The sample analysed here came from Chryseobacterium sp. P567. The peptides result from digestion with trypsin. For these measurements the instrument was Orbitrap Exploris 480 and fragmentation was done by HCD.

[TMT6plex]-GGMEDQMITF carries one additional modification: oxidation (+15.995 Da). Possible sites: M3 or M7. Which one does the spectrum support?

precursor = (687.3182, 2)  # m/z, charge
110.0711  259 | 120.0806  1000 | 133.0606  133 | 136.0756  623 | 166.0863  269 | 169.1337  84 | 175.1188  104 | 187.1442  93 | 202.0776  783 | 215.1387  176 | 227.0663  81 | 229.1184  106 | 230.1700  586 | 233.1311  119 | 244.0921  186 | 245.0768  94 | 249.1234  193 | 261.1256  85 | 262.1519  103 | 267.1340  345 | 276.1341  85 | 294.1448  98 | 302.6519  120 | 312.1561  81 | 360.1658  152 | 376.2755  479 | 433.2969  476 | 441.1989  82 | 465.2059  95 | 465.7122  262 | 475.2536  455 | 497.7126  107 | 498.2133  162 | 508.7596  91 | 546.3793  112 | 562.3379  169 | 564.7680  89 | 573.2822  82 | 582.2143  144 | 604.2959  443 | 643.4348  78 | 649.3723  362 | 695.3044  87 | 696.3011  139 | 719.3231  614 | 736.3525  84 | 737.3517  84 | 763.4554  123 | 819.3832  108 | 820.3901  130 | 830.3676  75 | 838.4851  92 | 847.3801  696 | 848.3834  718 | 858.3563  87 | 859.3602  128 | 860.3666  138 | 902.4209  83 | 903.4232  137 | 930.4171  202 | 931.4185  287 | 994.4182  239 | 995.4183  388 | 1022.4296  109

Take b_3 at 475.2536, b_5 at 719.3231 and b_6 at 847.3801: this evidence fits M7 and not M3. Result: site M7, [TMT6plex]-GGMEDQM[Oxidation]ITF.

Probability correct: 0.99
Fragment matches: 166.0863 [y_1], 267.1340 [y_2], 475.2536 [b_3], 604.2959 [b_4], 719.3231 [b_5], 847.3801 [b_6], 994.4182 [b_7], 249.1234 [y_2-H2O], 930.4171 [b_7-CH4SO], 819.3832 [a_6], 120.0806 [F immonium], 230.1700 [cleaved tag], 848.3834 [b_6 isotope]